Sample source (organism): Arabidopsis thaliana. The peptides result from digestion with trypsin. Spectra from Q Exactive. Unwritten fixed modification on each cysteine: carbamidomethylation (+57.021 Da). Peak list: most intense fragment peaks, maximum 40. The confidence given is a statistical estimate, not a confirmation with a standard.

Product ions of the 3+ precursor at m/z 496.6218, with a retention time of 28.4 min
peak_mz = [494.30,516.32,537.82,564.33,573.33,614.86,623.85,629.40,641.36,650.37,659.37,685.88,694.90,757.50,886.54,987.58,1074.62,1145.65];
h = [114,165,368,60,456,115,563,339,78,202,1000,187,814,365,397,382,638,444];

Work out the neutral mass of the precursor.
First m/z − 1.00728, then × 3: 1486.844 Da.

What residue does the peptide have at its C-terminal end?
Arginine, symbol R.

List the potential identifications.
VAATASTEKLELVR
Posterior probability: 0.99

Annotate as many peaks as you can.
mz,ion
659.37,y12++
694.90,y13++
1074.62,y9
623.85,y11++
573.33,y10++
1145.65,y10
886.54,y7
987.58,y8
537.82,y9++
757.50,y6
629.40,y5
650.37,y12-H2O++
685.88,y13-H2O++
516.32,y4
614.86,y11-H2O++
494.30,y8++
564.33,y10-H2O++

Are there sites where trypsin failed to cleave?
Missed sites: 1, after K9.

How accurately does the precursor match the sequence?
Referenced to the computed m/z of 496.6191, the error is +5.4 ppm.